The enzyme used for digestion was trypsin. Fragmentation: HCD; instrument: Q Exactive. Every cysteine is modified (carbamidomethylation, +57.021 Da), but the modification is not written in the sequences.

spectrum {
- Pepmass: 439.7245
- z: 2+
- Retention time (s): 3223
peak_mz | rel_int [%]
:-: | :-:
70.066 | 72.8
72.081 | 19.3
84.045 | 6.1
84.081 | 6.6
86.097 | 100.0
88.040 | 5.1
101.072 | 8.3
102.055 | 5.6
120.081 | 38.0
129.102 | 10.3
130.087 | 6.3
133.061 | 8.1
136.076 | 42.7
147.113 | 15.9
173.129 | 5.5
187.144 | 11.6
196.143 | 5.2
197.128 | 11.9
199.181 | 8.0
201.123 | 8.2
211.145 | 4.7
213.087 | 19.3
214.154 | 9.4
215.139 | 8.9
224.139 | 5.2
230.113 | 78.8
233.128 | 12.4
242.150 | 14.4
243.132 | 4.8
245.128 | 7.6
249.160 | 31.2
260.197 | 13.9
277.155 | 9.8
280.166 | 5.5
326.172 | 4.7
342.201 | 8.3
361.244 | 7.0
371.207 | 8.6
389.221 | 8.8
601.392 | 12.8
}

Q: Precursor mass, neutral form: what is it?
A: 877.434 Da, i.e. (m/z − 1.00728) × 2.

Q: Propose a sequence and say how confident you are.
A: QIFPYPN [85%]; alternatively another sequence or form [15%]

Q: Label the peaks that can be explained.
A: 70.066: imm(P), 84.045: imm(Q-NH3), 86.097: imm(L/I), 101.072: a1, 120.081: imm(F), 133.061: y1, 136.076: imm(Y), 213.087: y2-NH3, 214.154: a2, 224.139: b2-H2O, 230.113: y2, 242.150: b2, 245.128: internal FP, 371.207: b3-H2O, 389.221: b3

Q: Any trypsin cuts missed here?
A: Zero.

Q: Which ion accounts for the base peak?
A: Peak at m/z 86.097, assigned imm(L/I): the immonium ion of leucine or isoleucine.

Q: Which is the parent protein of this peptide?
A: Very long-chain specific acyl-CoA dehydrogenase, mitochondrial (PSYICH_LOCUS4411, A0A9P0CMP5), residues 63 to 69.

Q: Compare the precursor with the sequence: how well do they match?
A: The deviation from the calculated m/z of 439.7240 is +1.2 ppm.